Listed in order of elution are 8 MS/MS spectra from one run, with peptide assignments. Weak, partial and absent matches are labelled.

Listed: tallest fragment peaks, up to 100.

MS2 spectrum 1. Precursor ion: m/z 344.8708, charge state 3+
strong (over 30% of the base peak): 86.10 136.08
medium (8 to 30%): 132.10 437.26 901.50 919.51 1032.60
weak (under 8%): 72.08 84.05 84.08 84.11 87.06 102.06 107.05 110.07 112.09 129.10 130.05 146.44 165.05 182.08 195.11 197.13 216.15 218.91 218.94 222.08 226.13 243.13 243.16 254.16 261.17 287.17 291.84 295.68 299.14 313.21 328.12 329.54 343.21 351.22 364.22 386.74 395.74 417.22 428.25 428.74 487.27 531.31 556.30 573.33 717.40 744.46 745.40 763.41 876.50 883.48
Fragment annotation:
- 132.10: y1 +L
- 876.50: y7
- 254.16: b2 +RP
- 417.22: b3 +Y
- 573.33: b4 +R
- 287.17: b4(2+)
- 351.22: b5(2+) +K
- 386.74: b6(2+) +A
- 901.50: b7 +E
- 243.13: y2-H2O
- 556.30: b4-NH3
- 883.48: b7-H2O
- 1032.60: parent
- 745.40: internal-PYRKAE
- 84.05: immonium E-H2O
- 84.08: immonium K-NH3
- 86.10: immonium L/I
- 102.06: immonium E
- 112.09: immonium R-NH3
- 136.08: immonium Y
Interpretation: RPYRKAEL - highly likely

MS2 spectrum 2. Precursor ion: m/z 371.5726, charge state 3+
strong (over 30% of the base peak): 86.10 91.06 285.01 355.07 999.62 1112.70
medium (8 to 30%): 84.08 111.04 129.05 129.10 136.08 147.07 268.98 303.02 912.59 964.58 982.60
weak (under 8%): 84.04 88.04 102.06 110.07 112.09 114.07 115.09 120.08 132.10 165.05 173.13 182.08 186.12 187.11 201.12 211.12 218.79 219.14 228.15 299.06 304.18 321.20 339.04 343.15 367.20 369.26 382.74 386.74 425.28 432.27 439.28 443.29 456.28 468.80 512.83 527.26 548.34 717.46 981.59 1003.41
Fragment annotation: no ion series assigned
Interpretation: no confident match

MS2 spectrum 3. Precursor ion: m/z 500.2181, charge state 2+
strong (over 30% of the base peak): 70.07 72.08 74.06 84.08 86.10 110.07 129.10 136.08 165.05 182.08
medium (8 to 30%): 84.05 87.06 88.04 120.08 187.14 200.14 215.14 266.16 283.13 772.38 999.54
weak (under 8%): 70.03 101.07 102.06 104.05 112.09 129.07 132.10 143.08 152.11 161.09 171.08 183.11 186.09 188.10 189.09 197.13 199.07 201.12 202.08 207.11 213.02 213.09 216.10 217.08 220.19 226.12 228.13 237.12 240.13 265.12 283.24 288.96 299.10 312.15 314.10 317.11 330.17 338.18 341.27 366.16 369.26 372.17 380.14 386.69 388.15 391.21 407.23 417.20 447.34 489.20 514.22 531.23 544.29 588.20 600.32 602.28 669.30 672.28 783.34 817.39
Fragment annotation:
- 182.08: y1 +Y
- 283.13: y2 +T
- 215.14: b2 +LT
- 330.17: b3 +D
- 417.20: b4 +S
- 602.28: b6 +NA
- 265.12: y2-H2O
- 380.14: y3-H2O
- 197.13: b2-H2O
- 312.15: b3-H2O
- 514.22: b5-NH3
- 187.14: a2
- 299.10: internal-DSN-H2O
- 317.11: internal-DSN
- 388.15: internal-DSNA
- 74.06: immonium T
- 86.10: immonium L/I
- 87.06: immonium N
- 88.04: immonium D
- 136.08: immonium Y
Interpretation: LTDSNADTY - almost certain

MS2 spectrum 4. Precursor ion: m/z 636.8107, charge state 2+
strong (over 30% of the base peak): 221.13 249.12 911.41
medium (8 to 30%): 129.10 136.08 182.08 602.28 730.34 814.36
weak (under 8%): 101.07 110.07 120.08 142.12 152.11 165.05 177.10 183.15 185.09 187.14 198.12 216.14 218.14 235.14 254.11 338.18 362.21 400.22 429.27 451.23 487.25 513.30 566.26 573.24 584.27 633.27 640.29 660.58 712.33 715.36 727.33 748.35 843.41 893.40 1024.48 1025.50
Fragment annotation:
- 182.08: y1 +Y
- 640.29: y5
- 727.33: y6 +S
- 814.36: y7 +S
- 911.41: y8 +P
- 1024.48: y9 +L
- 249.12: b2 +TF
- 362.21: b3 +L
- 893.40: y8-H2O
- 221.13: a2
- 185.09: internal-PS
- 198.12: internal-SK-H2O
- 216.14: internal-SK
- 400.22: internal-PSSK
- 602.28: internal-PSSKSD
- 101.07: immonium Q
- 120.08: immonium F
- 136.08: immonium Y
Interpretation: TFLPSSKSDQY - almost certain

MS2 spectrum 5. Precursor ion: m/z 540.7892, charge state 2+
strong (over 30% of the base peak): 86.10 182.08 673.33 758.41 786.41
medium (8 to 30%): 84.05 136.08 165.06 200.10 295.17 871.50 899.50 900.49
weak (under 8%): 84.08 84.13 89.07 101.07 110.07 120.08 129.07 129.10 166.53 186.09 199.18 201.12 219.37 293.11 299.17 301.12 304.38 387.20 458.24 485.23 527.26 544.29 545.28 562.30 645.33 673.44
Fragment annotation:
- 182.08: y1 +Y
- 295.17: y2 +L
- 387.20: b3 +RTE
- 458.24: b4 +A
- 545.28: b5 +S
- 673.33: b6 +Q
- 786.41: b7 +L
- 899.50: b8 +L
- 527.26: b5-H2O
- 758.41: a7
- 871.50: a8
- 84.05: immonium E-H2O
- 86.10: immonium L/I
- 101.07: immonium Q
- 136.08: immonium Y
Interpretation: RTEASQLLY - highly likely

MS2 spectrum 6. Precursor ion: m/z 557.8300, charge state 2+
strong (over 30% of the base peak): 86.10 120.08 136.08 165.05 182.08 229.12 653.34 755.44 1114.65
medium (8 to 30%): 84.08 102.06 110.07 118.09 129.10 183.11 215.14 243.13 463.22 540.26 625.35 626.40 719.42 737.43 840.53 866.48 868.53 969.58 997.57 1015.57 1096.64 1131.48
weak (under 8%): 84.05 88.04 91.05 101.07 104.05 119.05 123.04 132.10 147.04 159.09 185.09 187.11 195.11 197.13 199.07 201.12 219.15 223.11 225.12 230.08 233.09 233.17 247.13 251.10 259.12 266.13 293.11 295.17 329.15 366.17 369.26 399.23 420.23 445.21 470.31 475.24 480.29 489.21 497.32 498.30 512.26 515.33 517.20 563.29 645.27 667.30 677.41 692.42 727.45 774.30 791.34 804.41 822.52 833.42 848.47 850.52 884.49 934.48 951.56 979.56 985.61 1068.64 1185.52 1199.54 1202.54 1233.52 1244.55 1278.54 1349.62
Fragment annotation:
- 118.09: y1 +V
- 247.13: y2 +E
- 985.61: y8
- 243.13: b2 +EL
- 399.23: b3 +R
- 498.30: b4 +V
- 626.40: b5 +K
- 755.44: b6 +E
- 868.53: b7 +L
- 997.57: b8 +E
- 229.12: y2-H2O
- 225.12: b2-H2O
- 480.29: b4-H2O
- 737.43: b6-H2O
- 850.52: b7-H2O
- 979.56: b8-H2O
- 102.06: a1
- 215.14: a2
- 470.31: a4
- 727.45: a6
- 840.53: a7
- 969.58: a8
- 1114.65: parent
- 369.26: internal-LRV
- 84.05: immonium E-H2O
- 84.08: immonium K-NH3
- 86.10: immonium L/I
Interpretation: ELRVKELEV - almost certain

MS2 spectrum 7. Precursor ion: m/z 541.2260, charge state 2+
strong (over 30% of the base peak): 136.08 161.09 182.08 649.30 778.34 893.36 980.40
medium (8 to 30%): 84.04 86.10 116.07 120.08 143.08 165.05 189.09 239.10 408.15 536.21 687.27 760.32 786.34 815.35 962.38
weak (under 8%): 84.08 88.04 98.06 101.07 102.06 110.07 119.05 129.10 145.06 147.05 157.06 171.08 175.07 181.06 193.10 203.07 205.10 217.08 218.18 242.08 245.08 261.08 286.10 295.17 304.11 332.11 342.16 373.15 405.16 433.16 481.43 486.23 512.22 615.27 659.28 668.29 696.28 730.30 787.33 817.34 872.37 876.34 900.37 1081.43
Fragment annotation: no ion series assigned
Interpretation: no confident match

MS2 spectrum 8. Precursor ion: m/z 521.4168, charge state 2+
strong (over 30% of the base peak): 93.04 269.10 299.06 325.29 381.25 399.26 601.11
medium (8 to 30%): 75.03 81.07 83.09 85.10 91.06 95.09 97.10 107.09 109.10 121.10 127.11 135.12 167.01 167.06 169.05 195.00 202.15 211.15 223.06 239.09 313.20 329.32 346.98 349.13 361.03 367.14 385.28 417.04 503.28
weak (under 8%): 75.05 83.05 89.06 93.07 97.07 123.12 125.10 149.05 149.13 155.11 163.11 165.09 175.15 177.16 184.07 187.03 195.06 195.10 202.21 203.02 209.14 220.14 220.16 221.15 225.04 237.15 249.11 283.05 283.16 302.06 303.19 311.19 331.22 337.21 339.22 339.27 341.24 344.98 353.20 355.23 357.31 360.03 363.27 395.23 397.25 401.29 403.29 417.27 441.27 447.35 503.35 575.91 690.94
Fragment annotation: no ion series assigned
Interpretation: no peptide assigned

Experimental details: Sampled organism(s): Homo sapiens. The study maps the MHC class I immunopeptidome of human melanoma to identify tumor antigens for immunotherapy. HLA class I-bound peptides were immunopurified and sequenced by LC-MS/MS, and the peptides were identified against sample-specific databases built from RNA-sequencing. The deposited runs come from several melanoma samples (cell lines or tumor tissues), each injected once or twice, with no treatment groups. The sample: extract: MHC class I immunoprecipitated peptides. Note that the peptides were measured with no protease digestion. The peptides were measured on orbitrap.